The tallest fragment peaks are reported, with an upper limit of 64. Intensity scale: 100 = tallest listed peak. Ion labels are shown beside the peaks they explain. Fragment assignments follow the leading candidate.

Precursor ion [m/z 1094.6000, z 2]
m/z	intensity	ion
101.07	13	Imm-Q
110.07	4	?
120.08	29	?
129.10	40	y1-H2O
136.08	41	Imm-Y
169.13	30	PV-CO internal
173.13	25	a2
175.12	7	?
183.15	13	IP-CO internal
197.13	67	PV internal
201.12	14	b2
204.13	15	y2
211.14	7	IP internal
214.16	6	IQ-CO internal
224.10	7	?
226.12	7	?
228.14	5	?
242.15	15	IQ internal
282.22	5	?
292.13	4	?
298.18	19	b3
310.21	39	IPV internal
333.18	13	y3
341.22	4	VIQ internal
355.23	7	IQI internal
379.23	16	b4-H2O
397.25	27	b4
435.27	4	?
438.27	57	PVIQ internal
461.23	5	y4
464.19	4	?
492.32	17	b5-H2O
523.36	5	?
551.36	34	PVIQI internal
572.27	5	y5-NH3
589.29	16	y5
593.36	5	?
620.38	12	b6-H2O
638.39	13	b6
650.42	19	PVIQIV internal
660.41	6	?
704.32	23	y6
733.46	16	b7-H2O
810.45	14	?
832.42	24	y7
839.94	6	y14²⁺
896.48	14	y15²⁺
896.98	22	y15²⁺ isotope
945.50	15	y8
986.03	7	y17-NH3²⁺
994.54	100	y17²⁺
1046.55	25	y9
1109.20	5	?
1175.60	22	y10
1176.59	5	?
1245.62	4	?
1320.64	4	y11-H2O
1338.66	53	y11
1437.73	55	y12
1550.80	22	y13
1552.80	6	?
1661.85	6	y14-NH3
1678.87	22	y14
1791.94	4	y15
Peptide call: SIPVIQIVYETLKDQQEGK (confident)
Calculated monoisotopic mass: 2187.1787 Da
Matched intensity: 89%
Cleavages seen: 16 of 18
From protein: ATP-dependent RNA helicase DDX1 (DDX1, Q92499)
Position in protein: 57-75
Measured neutral mass: 2187.185 Da

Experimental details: The sample is from Homo sapiens. Which fragmentation method? HCD.